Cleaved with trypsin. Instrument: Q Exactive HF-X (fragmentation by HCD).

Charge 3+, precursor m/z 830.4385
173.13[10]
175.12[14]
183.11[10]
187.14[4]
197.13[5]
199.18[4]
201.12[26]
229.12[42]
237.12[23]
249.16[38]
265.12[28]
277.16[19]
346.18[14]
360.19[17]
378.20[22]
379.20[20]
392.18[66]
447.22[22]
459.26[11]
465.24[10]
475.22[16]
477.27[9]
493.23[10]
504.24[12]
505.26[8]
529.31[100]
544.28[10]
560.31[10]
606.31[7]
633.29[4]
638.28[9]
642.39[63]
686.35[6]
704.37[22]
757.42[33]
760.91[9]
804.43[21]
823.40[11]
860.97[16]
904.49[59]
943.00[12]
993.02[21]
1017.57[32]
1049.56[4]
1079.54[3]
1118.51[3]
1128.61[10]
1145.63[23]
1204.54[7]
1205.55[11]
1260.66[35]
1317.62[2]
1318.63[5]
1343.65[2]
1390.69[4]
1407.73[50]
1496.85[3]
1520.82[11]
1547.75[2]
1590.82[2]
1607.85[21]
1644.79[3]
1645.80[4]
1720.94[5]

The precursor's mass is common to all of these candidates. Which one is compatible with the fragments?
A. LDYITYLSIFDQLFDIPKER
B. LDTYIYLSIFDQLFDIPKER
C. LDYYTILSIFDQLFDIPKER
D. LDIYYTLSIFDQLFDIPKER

Answer A: LDYITYLSIFDQLFDIPKER. How many b and y ions match? 21 for A, 19 for B, 19 for C and 19 for D.

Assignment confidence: very strong
Assignments: y(1) (175.12), a(2) (201.12), b(2) (229.12), TY-CO internal (237.12), YI-CO internal (249.16), TY internal (265.12), YI internal (277.16), YIT-H2O internal (360.19), YIT internal (378.20), b(3) (392.18), TYLS internal (465.24), YLSI internal (477.27), DYIT internal (493.23), IFDQ internal (504.24), y(4) (529.31), b(5) (606.31), y(5) (642.39), y(11) 2+ (704.37), y(6) (757.42), y(12) 2+ (760.91), y(13) 2+ (804.43), y(14) 2+ (860.97), y(7) (904.49), y(16) 2+ (993.02), y(8) (1017.57), y(17) 2+ (1049.56), y(9)-NH3 (1128.61), y(9) (1145.63), y(10) (1260.66), y(11)-NH3 (1390.69), y(11) (1407.73), y(12) (1520.82), y(13)-NH3 (1590.82), y(13) (1607.85), y(14) (1720.94)